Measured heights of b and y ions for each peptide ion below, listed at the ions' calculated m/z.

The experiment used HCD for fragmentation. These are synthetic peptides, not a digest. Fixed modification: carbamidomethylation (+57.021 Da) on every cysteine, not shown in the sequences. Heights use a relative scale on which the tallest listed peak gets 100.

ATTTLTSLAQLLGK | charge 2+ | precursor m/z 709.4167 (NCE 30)
147.113 ... 17 [y1]
173.092 ... 14 [b2]
204.134 ... 34 [y2]
317.218 ... 13 [y3]
430.302 ... 12 [y4]
558.361 ... 7 [y5]
629.398 ... 33 [y6]
742.482 ... 17 [y7]
829.514 ... 30 [y8]
930.562 ... 100 [y9]
1043.646 ... 25 [y10]
1144.694 ... 21 [y11]

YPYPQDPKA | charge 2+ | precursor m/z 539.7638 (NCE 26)
218.150 ... 6 [y2]
261.123 ... 20 [b2]
315.203 ... 100 [y3]
328.174 ... 2 [y6^2]
409.706 ... 7 [y7^2]
424.187 ... 14 [b3]
430.230 ... 2 [y4]
458.232 ... 23 [y8^2]
495.240 ... 1 [b8^2]
521.239 ... 1 [b4]
558.288 ... 1 [y5]
649.298 ... 2 [b5]
655.341 ... 36 [y6]
764.325 ... 98 [b6]
818.404 ... 19 [y7]
861.378 ... 1 [b7]
915.457 ... 7 [y8]

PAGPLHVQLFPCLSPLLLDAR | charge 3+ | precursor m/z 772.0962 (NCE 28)
169.097 ... 5 [b2]
175.119 ... 5 [y1]
246.156 ... 21 [y2]
361.183 ... 7 [y3]
399.248 ... 25 [y7^2]
400.724 ... 30 [b8^2]
442.764 ... 7 [y8^2]
457.266 ... 63 [b9^2]
474.267 ... 11 [y4]
530.801 ... 30 [b10^2]
573.314 ... 7 [b6]
579.321 ... 7 [y10^2]
579.327 ... 7 [b11^2]
587.351 ... 12 [y5]
627.847 ... 100 [y11^2]
659.342 ... 26 [b12^2]
672.383 ... 12 [b7]
701.382 ... 13 [y12^2]
715.884 ... 13 [b13^2]
759.400 ... 20 [b14^2]
797.488 ... 73 [y7]
800.441 ... 12 [b8]
884.520 ... 53 [y8]
913.525 ... 30 [b9]
997.604 ... 29 [y9]
1060.594 ... 76 [b10]
1073.596 ... 7 [y19^2]
1157.635 ... 13 [y10]
1157.647 ... 13 [b11]
1254.688 ... 69 [y11]

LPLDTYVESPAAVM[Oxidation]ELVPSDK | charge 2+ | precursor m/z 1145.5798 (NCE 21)
147.113 ... 2 [y1]
211.144 ... 1 [b2]
324.228 ... 2 [b3]
439.255 ... 5 [b4]
446.225 ... 100 [y4]
540.303 ... 6 [b5]
545.293 ... 8 [y5]
658.377 ... 2 [y6]
703.366 ... 10 [b6]
787.420 ... 2 [y7]
802.435 ... 17 [b7]
931.477 ... 17 [b8]
934.455 ... 6 [y8]
1018.509 ... 15 [b9]
1033.523 ... 2 [y9]
1089.038 ... 2 [y20^2]
1104.561 ... 4 [y10]
1186.599 ... 3 [b11]
1257.636 ... 4 [b12]
1272.650 ... 24 [y12]
1356.705 ... 3 [b13]
1359.682 ... 16 [y13]
1488.725 ... 15 [y14]
1587.793 ... 6 [y15]
1844.935 ... 13 [b17]
1851.904 ... 3 [y17]

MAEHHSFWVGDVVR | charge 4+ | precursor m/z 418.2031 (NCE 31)
175.119 ... 42 [y1]
187.132 ... 3 [y3^2]
203.085 ... 7 [b2]
244.645 ... 1 [y4^2]
274.187 ... 62 [y2]
332.127 ... 1 [b3]
342.813 ... 1 [b8^3]
347.142 ... 7 [b6^2]
373.256 ... 60 [y3]
420.677 ... 11 [b7^2]
469.186 ... 6 [b4]
488.283 ... 46 [y4]
513.716 ... 28 [b8^2]
545.304 ... 100 [y5]
563.250 ... 5 [b9^2]
606.245 ... 9 [b5]
644.373 ... 4 [y6]
693.277 ... 11 [b6]
840.346 ... 23 [b7]
1026.425 ... 5 [b8]

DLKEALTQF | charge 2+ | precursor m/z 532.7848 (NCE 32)
166.086 ... 100 [y1]
229.118 ... 11 [b2]
294.145 ... 18 [y2]
357.213 ... 6 [b3]
386.216 ... 9 [b7^2]
395.193 ... 6 [y3]
486.256 ... 20 [b4]
508.277 ... 2 [y4]
557.293 ... 58 [b5]
670.377 ... 58 [b6]
771.425 ... 17 [b7]
836.451 ... 15 [y7]
899.483 ... 7 [b8]

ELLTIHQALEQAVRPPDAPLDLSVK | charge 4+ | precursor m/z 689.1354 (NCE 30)
147.113 ... 85 [y1]
243.134 ... 62 [b2]
246.181 ... 28 [y2]
333.213 ... 33 [y3]
386.234 ... 42 [y7^2]
446.297 ... 35 [y4]
561.324 ... 17 [y5]
576.319 ... 22 [y11^2]
654.370 ... 19 [y12^2]
703.904 ... 62 [y13^2]
728.731 ... 69 [y20^3]
739.422 ... 100 [y14^2]
766.425 ... 28 [y21^3]
771.461 ... 32 [y7]
800.108 ... 34 [y22^3]
803.452 ... 99 [y15^2]
837.802 ... 67 [y23^3]
842.498 ... 27 [y8]
867.973 ... 95 [y16^2]
906.504 ... 35 [b8]
924.515 ... 29 [y17^2]
960.033 ... 51 [y18^2]
1024.063 ... 29 [y19^2]

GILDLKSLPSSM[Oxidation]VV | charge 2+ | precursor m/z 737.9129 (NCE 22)
118.086 ... 1 [y1]
171.113 ... 4 [b2]
217.155 ... 11 [y2]
284.197 ... 5 [b3]
364.190 ... 8 [y3]
399.224 ... 6 [b4]
451.222 ... 3 [y4]
512.308 ... 11 [b5]
538.254 ... 2 [y5]
556.322 ... 2 [b11^2]
629.839 ... 24 [b12^2]
635.307 ... 100 [y6]
640.403 ... 3 [b6]
652.860 ... 7 [y12^2]
679.373 ... 33 [b13^2]
727.435 ... 4 [b7]
748.391 ... 2 [y7]
835.423 ... 3 [y8]
840.519 ... 63 [b8]
937.572 ... 2 [b9]
963.518 ... 6 [y9]
1024.604 ... 5 [b10]
1076.602 ... 3 [y10]
1111.636 ... 6 [b11]
1191.629 ... 5 [y11]
1258.671 ... 10 [b12]
1304.713 ... 2 [y12]

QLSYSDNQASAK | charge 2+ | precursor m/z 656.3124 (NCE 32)
147.113 ... 19 [y1]
218.150 ... 19 [y2]
242.150 ... 29 [b2]
305.182 ... 40 [y3]
329.182 ... 12 [b3]
376.219 ... 28 [y4]
492.225 ... 5 [y9^2]
504.278 ... 9 [y5]
618.321 ... 26 [y6]
733.348 ... 31 [y7]
808.347 ... 3 [b7]
820.380 ... 100 [y8]
983.443 ... 33 [y9]
1070.475 ... 94 [y10]
1165.512 ... 2 [b11]
1183.559 ... 8 [y11]

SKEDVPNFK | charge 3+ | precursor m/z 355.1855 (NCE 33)
147.113 ... 100 [y1]
216.134 ... 41 [b2]
230.606 ... 15 [b4^2]
253.142 ... 19 [y4^2]
294.181 ... 58 [y2]
345.177 ... 21 [b3]
408.224 ... 49 [y3]
460.204 ... 82 [b4]
505.277 ... 83 [y4]
559.272 ... 6 [b5]

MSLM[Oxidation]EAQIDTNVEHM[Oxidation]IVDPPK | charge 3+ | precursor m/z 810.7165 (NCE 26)
147.113 ... 2 [y1]
219.080 ... 5 [b2]
244.166 ... 8 [y2]
332.164 ... 6 [b3]
341.218 ... 100 [y3]
479.199 ... 8 [b4]
608.242 ... 2 [b5]
679.279 ... 3 [b6]
698.350 ... 2 [y12^2]
755.864 ... 6 [y13^2]
807.338 ... 5 [b7]
808.358 ... 2 [b14^2]
812.406 ... 11 [y14^2]
876.435 ... 10 [y15^2]
911.954 ... 16 [y16^2]
920.422 ... 4 [b8]
976.475 ... 22 [y17^2]
1035.448 ... 2 [b9]
1045.466 ... 10 [b18^2]
1049.993 ... 16 [y18^2]
1081.535 ... 2 [y9]
1106.535 ... 7 [y19^2]
1150.051 ... 2 [y20^2]

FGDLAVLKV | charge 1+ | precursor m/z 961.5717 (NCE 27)
246.181 ... 14 [y2]
320.124 ... 9 [b3]
359.265 ... 23 [y3]
433.208 ... 10 [b4]
458.334 ... 17 [y4]
504.245 ... 49 [b5]
529.371 ... 9 [y5]
603.314 ... 100 [b6]
642.455 ... 26 [y6]
716.398 ... 60 [b7]
844.493 ... 20 [b8]

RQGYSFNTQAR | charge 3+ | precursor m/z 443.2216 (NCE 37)
171.598 ... 1 [b3^2]
175.119 ... 62 [y1]
187.611 ... 1 [y3^2]
238.135 ... 1 [y4^2]
246.156 ... 40 [y2]
253.130 ... 1 [b4^2]
285.167 ... 18 [b2]
296.646 ... 6 [b5^2]
342.188 ... 79 [b3]
370.180 ... 1 [b6^2]
374.215 ... 44 [y3]
475.262 ... 73 [y4]
477.725 ... 1 [b8^2]
505.252 ... 62 [b4]
589.305 ... 90 [y5]
592.284 ... 100 [b5]
736.374 ... 10 [y6]
739.352 ... 16 [b6]
823.406 ... 4 [y7]
853.395 ... 9 [b7]